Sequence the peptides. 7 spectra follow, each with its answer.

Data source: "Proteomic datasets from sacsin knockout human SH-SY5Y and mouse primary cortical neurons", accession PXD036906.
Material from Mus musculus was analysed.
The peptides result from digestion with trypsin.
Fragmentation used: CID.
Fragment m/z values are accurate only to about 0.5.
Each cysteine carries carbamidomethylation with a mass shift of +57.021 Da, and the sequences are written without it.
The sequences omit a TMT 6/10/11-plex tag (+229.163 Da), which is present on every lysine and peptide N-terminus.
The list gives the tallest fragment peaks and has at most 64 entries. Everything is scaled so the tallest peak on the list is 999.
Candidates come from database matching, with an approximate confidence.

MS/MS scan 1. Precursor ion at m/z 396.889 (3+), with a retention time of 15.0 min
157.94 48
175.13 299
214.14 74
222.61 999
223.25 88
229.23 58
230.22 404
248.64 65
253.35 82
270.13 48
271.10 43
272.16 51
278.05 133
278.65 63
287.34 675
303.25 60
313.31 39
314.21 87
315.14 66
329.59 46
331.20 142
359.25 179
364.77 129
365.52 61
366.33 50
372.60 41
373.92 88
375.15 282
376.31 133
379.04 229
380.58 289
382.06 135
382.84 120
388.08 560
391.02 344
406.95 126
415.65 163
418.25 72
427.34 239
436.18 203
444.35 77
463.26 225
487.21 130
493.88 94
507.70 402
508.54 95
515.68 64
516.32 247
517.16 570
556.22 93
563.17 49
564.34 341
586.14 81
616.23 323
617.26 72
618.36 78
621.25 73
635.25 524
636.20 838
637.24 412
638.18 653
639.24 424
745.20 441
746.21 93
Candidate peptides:
1) EQEELRR (98%)
Matched intensity: 35%
Cleavages seen: 6 of 6
Peak annotations: y3++ at 222.61, y4++ at 287.34, b4 at 745.20, b6++ at 507.70, precursor-H2O+++ at 391.02, b3 at 616.23, y1 at 175.13, y3-NH3 at 427.34, b1 at 359.25, y6++ at 415.65, y2 at 331.20, b2 at 487.21, b4 isotope at 746.21, y2-NH3 at 314.21, y3 at 444.35, b3 isotope at 617.26

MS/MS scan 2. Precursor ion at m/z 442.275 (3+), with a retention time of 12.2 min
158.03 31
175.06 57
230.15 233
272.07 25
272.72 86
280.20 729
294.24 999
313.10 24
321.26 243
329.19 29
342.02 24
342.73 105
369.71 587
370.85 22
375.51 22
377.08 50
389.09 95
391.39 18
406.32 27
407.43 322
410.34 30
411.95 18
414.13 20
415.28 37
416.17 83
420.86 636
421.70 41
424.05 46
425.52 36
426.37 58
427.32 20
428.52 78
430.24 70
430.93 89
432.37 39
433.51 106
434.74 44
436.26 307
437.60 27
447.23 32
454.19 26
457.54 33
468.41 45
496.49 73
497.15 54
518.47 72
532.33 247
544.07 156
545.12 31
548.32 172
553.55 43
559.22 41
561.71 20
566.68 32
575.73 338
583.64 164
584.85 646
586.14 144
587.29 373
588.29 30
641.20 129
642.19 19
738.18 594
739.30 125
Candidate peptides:
1) KPPPGGASR (99%)
Matched intensity: 50%
Cleavages seen: 6 of 8
Peak annotations: b1++ at 294.24, y8 at 738.18, y8++ at 369.71, b1 at 587.29, b8++ at 575.73, precursor-H2O+++ at 436.26, b7++ at 532.33, y7++ at 321.26, y6 at 544.07, y7 at 641.20, y8 isotope at 739.30, b2++ at 342.73, b4-H2O++ at 430.93, y6++ at 272.72, y1 at 175.06, a1 at 559.22, y5 at 447.23, y6 isotope at 545.12, b1 isotope at 588.29, y7 isotope at 642.19

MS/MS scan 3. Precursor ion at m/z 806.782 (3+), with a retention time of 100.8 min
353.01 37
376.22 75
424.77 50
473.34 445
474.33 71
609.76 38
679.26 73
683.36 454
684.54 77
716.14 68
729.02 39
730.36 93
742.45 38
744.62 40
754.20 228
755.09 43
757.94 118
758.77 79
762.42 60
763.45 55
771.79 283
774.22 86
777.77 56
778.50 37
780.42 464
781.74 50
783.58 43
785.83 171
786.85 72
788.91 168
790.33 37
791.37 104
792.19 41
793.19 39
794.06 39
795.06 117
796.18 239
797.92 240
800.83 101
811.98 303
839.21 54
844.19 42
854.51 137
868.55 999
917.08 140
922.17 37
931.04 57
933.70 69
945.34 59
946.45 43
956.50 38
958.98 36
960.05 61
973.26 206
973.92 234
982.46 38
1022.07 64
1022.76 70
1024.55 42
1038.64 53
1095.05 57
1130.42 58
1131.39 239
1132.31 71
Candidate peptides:
1) NYQGRPWSPGSYLPIPK (99%)
Matched intensity: 48%
Cleavages seen: 11 of 16
Peak annotations: b13++ at 868.55, y4 at 683.36, y2 at 473.34, b12++ at 811.98, b7 at 1131.39, b15++ at 973.92, y12++ at 785.83, b14++ at 917.08, precursor-H2O+++ at 800.83, b11++ at 730.36, y4 isotope at 684.54, y1 at 376.22, b7 isotope at 1132.31, y2 isotope at 474.33, b16++ at 1022.07, b6 at 945.34, b6 isotope at 946.45, y15++ at 956.50, b8++ at 609.76, y5-H2O at 778.50

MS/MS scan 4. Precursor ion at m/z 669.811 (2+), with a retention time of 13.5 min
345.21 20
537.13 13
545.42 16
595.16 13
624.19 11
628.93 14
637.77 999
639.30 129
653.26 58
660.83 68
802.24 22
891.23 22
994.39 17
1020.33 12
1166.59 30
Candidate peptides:
1) DAEQESQM[+15.9949]R (90%)
Matched intensity: 8%
Cleavages seen: 2 of 8
Peak annotations: precursor-H2O++ at 660.83, b5 at 802.24, b1 at 345.21

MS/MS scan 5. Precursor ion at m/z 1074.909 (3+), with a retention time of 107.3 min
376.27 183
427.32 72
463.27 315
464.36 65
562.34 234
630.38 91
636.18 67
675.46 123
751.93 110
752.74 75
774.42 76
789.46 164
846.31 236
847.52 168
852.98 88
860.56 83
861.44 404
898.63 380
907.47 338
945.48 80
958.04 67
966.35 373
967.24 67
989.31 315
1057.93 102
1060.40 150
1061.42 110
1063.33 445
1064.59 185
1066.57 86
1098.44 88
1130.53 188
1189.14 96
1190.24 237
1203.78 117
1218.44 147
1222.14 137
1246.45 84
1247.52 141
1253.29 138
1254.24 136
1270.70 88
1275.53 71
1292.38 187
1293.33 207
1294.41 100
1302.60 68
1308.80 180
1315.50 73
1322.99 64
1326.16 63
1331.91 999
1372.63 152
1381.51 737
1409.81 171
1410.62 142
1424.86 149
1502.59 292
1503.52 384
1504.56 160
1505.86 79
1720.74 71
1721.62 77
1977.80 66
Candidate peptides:
1) SVTLSCSVGGDPLPTLYWDVGNLVSK (99%)
Matched intensity: 49%
Cleavages seen: 14 of 25
Peak annotations: b8 at 1063.33, y13++ at 861.44, b16-H2O++ at 898.63, y15++ at 966.35, b16++ at 907.47, y2 at 463.27, b17++ at 989.31, b13 at 1502.59, y6 at 846.31, y3 at 562.34, y19++ or b19-H2O++ at 1130.53, b11 at 1292.38, y1 at 376.27, y10 at 1409.81, y5 at 789.46, y8 at 1060.40, y10 isotope at 1410.62, y4 at 675.46, y8 isotope at 1061.42, b13++ at 751.93, b20++ at 1189.14, b4 at 630.38, y9 at 1246.45, y7 at 945.48, y11-NH3 at 1505.86, y13 isotope at 1721.62, y13 at 1720.74, b11-NH3 at 1275.53, y2 isotope at 464.36

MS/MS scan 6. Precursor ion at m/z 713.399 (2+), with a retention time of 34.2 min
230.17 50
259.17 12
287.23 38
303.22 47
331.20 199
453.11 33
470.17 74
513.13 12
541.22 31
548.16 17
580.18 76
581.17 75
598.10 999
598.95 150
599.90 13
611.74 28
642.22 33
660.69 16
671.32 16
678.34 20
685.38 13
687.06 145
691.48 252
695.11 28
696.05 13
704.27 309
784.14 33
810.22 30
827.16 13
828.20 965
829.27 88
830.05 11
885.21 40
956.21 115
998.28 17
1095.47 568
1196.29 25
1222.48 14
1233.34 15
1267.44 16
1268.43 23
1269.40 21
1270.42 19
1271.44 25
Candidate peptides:
1) TPLTADQPPTR (99%)
Matched intensity: 80%
Cleavages seen: 5 of 10
Peak annotations: y5 at 598.10, b6 at 828.20, y10 at 1095.47, precursor-H2O++ at 704.27, b1 at 331.20, y5 isotope at 598.95, b7 at 956.21, b6 isotope at 829.27, y5-H2O at 580.18, y4 at 470.17, a1 at 303.22, y8 at 885.21, y4-NH3 at 453.11, b4 at 642.22, y7 at 784.14, b3 at 541.22, b6-H2O at 810.22

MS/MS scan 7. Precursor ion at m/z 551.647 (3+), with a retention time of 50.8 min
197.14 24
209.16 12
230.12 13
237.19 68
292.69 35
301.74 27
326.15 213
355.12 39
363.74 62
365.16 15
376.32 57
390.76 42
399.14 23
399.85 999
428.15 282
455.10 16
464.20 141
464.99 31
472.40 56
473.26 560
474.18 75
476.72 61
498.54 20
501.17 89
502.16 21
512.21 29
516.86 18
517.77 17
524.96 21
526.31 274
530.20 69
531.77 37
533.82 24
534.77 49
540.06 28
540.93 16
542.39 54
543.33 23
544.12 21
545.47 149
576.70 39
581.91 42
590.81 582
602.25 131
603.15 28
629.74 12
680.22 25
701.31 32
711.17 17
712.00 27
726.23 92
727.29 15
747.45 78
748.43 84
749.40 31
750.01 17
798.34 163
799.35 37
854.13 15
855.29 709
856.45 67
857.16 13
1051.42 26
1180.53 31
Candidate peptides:
1) AAEPQEPVEPK (99%)
Matched intensity: 79%
Cleavages seen: 7 of 10
Peak annotations: y5++ at 399.85, b6 at 855.29, b9++ at 590.81, y2 at 473.26, b6++ at 428.15, b8++ at 526.31, y5 at 798.34, precursor-H2O+++ at 545.47, y6++ at 464.20, y3 at 602.25, b5 at 726.23, b3 at 501.17, y2 isotope at 474.18, y2++ at 237.19, b6 isotope at 856.45, b5++ at 363.74, b7++ at 476.72, y1 at 376.32, y8++ at 576.70, y5 isotope at 799.35, y4 at 701.31, b9 at 1180.53, y3 isotope at 603.15, y3++ at 301.74, b8 at 1051.42, b3 isotope at 502.16, b5 isotope at 727.29